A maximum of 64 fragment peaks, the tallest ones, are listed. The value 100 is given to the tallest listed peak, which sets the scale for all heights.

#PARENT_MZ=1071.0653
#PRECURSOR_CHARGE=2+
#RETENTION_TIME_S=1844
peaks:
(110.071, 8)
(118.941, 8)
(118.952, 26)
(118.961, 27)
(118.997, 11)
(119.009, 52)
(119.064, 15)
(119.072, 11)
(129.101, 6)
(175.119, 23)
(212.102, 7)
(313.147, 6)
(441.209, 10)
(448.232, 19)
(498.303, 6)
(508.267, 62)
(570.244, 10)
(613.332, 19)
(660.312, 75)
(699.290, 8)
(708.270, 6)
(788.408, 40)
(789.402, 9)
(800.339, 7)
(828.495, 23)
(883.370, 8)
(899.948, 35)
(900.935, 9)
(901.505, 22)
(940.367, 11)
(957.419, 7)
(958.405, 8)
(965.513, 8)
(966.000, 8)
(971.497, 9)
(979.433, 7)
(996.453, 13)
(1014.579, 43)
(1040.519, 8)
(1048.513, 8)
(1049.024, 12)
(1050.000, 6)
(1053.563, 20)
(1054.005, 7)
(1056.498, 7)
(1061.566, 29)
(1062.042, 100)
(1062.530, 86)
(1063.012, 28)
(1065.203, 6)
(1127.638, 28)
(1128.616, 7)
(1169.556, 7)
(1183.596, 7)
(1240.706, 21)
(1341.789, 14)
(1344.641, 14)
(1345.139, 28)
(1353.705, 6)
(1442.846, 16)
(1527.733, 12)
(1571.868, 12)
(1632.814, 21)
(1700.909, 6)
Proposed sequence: PNTQEETTLILLKPDC[Propionamide]VR [moderate, 75%]
Precursor neutral mass: 2140.116 Da
Ions assigned: 1062.04 parent-H2O^2 | 660.31 y5 | 1014.58 y8 | 788.41 y6 | 175.12 y1 | 901.51 y7 | 448.23 y3 | 1442.85 y12 | 1341.79 y11 | 996.45 b9-H2O | 1571.87 y13 | 441.21 b4 | 570.24 b5 | 965.51 y16^2 | 699.29 b6 | 883.37 b8-H2O | 800.34 b7 | 212.10 b2 | 1700.91 y14 | 313.15 b3 | 1353.71 b12

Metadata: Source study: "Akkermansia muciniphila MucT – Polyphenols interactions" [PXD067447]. The sample material stems from Akkermansia muciniphila ATCC BAA-835. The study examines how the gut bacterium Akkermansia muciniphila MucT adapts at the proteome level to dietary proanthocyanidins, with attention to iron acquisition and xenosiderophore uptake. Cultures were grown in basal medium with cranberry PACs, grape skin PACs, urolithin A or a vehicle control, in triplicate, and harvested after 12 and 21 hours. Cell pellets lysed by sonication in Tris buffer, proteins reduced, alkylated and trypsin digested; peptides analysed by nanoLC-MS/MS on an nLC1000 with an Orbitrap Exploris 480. Recorded for this sample: strain: MucT (ATCC BAA-835); material: cells; medium: basal medium; treatment: vehicle control; time: 21 h. Proteolytic enzyme: trypsin. Fragmentation by HCD; spectra measured on Orbitrap Exploris 480.